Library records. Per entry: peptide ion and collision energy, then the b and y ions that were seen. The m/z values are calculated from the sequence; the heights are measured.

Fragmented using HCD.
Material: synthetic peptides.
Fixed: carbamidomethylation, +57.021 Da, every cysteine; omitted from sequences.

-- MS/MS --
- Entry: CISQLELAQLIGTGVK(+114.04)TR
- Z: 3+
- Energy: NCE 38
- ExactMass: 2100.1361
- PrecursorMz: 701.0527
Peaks
175.119: 9 y_1
274.122: 12 b_2
276.167: 4 y_2
361.154: 4 b_3
388.225: 2 y_6^2
473.277: 1 y_8^2
489.213: 7 b_4
518.305: 9 y_3
602.297: 9 b_5
617.373: 6 y_4
674.394: 24 y_5
731.339: 22 b_6
775.442: 16 y_6
832.464: 100 y_7
844.423: 10 b_7
945.548: 45 y_8
1043.519: 3 b_9
1058.632: 15 y_9
1156.603: 1 b_10
1186.690: 7 y_10
1257.727: 6 y_11
1370.811: 3 y_12

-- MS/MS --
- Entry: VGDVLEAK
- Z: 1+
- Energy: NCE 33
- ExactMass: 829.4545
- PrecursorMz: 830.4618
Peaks
147.113: 13 y_1
157.097: 2 b_2
218.150: 37 y_2
272.124: 100 b_3
347.193: 38 y_3
371.193: 38 b_4
460.277: 48 y_4
484.277: 22 b_5
559.345: 28 y_5
613.319: 14 b_6
674.372: 6 y_6
684.356: 8 b_7
731.393: 8 y_7

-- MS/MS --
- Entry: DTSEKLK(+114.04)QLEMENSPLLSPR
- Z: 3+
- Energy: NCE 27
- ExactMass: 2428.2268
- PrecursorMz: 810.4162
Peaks
175.119: 11 y_1
217.082: 18 b_2
272.172: 30 y_2
341.716: 23 y_6^2
359.204: 42 y_3
472.288: 15 y_4
579.312: 13 b_9^2
643.833: 25 b_10^2
674.336: 16 b_6
682.425: 100 y_6
709.353: 21 b_11^2
769.457: 38 y_7
773.875: 18 b_12^2
830.896: 20 b_13^2
874.412: 32 b_14^2
883.500: 62 y_8
916.473: 15 b_7
1012.542: 52 y_9
1036.022: 14 b_17^2
1044.532: 12 b_8
1107.083: 10 y_18^2
1143.583: 53 y_10
1272.625: 19 y_11
1286.659: 17 b_10

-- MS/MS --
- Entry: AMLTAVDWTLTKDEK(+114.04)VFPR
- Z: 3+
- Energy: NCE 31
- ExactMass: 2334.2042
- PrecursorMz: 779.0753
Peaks
175.119: 9 y_1
203.085: 35 b_2
272.172: 11 y_2
316.169: 8 b_3
417.217: 7 b_4
419.240: 9 y_3
488.254: 3 b_5
518.309: 4 y_4
566.809: 3 y_8^2
617.333: 9 y_9^2
673.875: 9 y_10^2
724.399: 13 y_11^2
760.446: 5 y_5
817.438: 35 y_12^2
874.952: 51 y_13^2
889.489: 8 y_6
924.486: 52 y_14^2
960.005: 71 y_15^2
1004.516: 21 y_7
1010.529: 100 y_16^2
1067.071: 71 y_17^2
1132.611: 10 y_8
1233.659: 19 y_9
1346.743: 7 y_10
1447.790: 4 y_11

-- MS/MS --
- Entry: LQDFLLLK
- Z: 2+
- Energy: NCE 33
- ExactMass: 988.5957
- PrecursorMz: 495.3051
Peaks
147.113: 31 y_1
242.150: 28 b_2
260.197: 31 y_2
357.177: 8 b_3
373.281: 30 y_3
486.365: 13 y_4
504.245: 9 b_4
617.329: 8 b_5
633.433: 25 y_5
748.460: 100 y_6
876.519: 44 y_7